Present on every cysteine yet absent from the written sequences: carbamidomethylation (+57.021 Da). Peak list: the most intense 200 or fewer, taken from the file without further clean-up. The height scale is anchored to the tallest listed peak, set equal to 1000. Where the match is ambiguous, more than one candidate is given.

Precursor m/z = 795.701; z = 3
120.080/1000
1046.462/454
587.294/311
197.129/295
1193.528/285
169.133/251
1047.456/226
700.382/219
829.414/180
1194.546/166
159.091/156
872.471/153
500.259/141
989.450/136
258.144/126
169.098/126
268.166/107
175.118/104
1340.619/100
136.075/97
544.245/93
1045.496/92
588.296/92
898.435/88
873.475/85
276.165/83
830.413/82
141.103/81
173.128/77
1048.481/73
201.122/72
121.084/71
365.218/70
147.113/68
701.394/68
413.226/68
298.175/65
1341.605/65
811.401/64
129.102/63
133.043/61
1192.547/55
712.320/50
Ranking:
* VPAPVTMDSFFFGCELSSHTR - 0.99
Organism: Rattus norvegicus | Precursor neutral mass: 2384.081 Da | Order not shown by the fragments: V1-P2, V5-D8
Interpreted peaks:
| m/z | ion |
|---|---|
| 120.080 | imm. F |
| 121.084 | imm. F 13C |
| 133.043 | imm. C(cam) |
| 141.103 | internal PA-CO |
| 169.098 | internal PA |
| 169.133 | a2 |
| 173.128 | internal VT-CO |
| 175.118 | y1 |
| 197.129 | b2 |
| 201.122 | internal VT |
| 268.166 | b3 |
| 276.165 | y2 |
| 298.175 | internal PVT |
| 365.218 | b4 |
| 413.226 | y3 |
| 500.259 | y4 |
| 544.245 | internal PVTMD |
| 587.294 | y5 |
| 588.296 | y5 13C |
| 700.382 | y6 |
| 811.401 | b8 |
| 829.414 | y7 |
| 830.413 | y7 13C |
| 898.435 | b9 |
| 989.450 | y8 |
| 1045.496 | b10 |
| 1046.462 | y9 |
| 1047.456 | y9 13C |
| 1192.547 | b11 |
| 1193.528 | y10 |
| 1340.619 | y11 |

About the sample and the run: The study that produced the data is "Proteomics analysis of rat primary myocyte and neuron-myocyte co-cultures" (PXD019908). Sample: Rattus norvegicus. Sample details: material: neonatal cardiomyocyte and sympathetic neuron co-culture cells; treatment: co-culture with sympathetic stellate neurons. The peptides result from digestion with trypsin. Spectra from Q Exactive.